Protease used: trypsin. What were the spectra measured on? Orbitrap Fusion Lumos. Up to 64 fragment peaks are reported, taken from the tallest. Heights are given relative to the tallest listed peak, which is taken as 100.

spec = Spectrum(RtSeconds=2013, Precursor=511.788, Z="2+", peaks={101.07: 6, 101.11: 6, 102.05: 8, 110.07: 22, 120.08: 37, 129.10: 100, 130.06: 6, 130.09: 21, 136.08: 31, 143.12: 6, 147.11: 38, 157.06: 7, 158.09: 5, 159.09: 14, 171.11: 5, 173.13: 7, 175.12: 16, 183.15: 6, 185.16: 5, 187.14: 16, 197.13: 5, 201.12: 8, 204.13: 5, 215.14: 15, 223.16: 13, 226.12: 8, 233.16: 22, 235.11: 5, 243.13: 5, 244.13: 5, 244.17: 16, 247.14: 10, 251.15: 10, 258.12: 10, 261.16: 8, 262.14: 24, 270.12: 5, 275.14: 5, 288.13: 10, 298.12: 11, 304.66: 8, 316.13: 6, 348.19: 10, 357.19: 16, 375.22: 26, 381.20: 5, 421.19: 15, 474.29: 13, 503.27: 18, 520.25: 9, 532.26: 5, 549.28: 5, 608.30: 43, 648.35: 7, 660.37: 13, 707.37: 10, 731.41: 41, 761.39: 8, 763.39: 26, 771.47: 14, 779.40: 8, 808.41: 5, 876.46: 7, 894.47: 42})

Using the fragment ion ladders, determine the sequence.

The precursor appears at m/z 511.788 with charge 2+; its neutral mass is 1021.561 Da.

The y ions, taken from the C-terminus, build up from water plus a proton (19.018):
y1 147.11: +128.09 = K
y2 262.14: +115.03 = D
y3 375.22: +113.08 = L/I
y4 474.29: +99.07 = V
y5 660.37: +186.08 = W
y6 731.41: +71.04 = A
y7 894.47: +163.06 = Y
Remaining mass between the last y ion and MH+: 128.10 = K

From the N-terminus, the b series, with one proton (1.007) as its origin:
b(n) 549.28: +548.27 = residues not identified by this step
b(n) 648.35: +99.07 = V
b(n) 876.46: +228.11 = a gap that fits D + L/I, or E + V, or M + P (order open)
Last b ion to whole peptide (MH+, less water): 128.10 = K

KYAWVLDK is the matched peptide, and its calculated mass is 1021.560 Da. Note that the steps do not separate L from I.

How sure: 0.99
Identified fragments:
ion	m/z
a1	101.11
y1-H2O	129.10
y1-NH3	130.09
Imm-Y	136.08
y1	147.11
Imm-W	159.09
y2-H2O	244.13
y2	262.14
b2-NH3	275.14
int AWV	357.19
y3	375.22
int YAW	421.19
y4	474.29
prec-NH3++	503.27
int YAWV	520.25
b4	549.28
b5	648.35
y5	660.37
y6	731.41
b7	876.46
y7	894.47